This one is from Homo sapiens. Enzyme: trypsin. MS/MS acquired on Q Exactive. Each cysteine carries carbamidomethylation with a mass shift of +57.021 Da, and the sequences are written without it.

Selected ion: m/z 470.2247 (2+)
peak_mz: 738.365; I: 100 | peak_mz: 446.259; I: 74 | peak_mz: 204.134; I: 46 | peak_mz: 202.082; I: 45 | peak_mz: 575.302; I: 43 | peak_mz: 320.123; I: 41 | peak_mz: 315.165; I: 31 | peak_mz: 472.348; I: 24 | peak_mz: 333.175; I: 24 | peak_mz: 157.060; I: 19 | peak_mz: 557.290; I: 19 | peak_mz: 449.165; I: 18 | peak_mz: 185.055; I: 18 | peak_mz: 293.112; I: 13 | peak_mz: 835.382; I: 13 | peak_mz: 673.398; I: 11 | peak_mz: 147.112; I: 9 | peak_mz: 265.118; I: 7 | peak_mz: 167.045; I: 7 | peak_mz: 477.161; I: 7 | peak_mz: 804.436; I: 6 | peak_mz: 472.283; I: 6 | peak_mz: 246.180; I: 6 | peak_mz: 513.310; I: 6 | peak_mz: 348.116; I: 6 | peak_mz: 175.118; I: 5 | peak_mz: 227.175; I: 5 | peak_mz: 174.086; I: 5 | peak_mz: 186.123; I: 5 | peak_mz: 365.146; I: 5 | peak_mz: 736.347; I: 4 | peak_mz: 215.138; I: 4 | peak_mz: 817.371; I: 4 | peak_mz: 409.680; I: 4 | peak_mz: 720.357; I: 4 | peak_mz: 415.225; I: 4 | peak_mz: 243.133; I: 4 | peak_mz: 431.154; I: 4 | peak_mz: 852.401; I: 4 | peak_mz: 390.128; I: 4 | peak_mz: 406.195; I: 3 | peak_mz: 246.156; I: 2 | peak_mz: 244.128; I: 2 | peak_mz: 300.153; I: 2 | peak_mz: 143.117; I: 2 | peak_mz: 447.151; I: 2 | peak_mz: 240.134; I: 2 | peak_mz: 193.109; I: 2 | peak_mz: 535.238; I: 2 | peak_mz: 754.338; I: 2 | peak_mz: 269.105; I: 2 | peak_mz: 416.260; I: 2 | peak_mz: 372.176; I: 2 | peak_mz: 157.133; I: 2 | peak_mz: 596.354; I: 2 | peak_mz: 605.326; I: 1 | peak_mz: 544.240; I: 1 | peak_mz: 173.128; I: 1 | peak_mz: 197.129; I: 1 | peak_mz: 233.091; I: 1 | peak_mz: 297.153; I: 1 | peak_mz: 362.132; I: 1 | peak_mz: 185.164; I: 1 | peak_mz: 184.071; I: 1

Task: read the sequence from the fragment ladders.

The 2+ precursor at m/z 470.2247 corresponds to a neutral mass of 938.435 Da.

y series from the C-terminal end, starting value H2O + H+ (19.018):
y1 147.112: +128.094 = K
y2 204.134: +57.022 = G
y3 333.175: +129.041 = E
y4 446.259: +113.084 = L/I
y5 575.302: +129.043 = E
y6 738.365: +163.063 = Y
y7 852.401: +114.036 = N
Whole peptide (MH+) minus the last y ion: 87.04 = S

With a proton (1.007) as the starting point, the b ladder from the N-terminus reads:
b2 202.082: +201.075 = possibly N + S
b3 365.146: +163.064 = Y

Spectrum assigned to SNYELEGK (calc. 938.435 Da). The steps do not tell L from I, so the letters chosen there are not shown by the ladders.

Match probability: 99%
Fragment assignments: 147.112 (y(1)), 204.134 (y(2)), 333.175 (y(3)), 446.259 (y(4)), 575.302 (y(5)), 738.365 (y(6)), 852.401 (y(7)), 202.082 (b(2)), 365.146 (b(3)), 186.123 (y(2)-18), 315.165 (y(3)-18), 557.290 (y(5)-18), 720.357 (y(6)-18), 835.382 (y(7)-17), 184.071 (b(2)-18), 185.055 (b(2)-17), 348.116 (b(3)-17), 477.161 (b(4)-17), 174.086 (a(2)), 215.138 (internal EL-28), 243.133 (internal EL), 265.118 (internal YE-28), 293.112 (internal YE), 300.153 (internal LEG), 372.176 (internal ELE), 406.195 (internal YEL), 535.238 (internal YELE)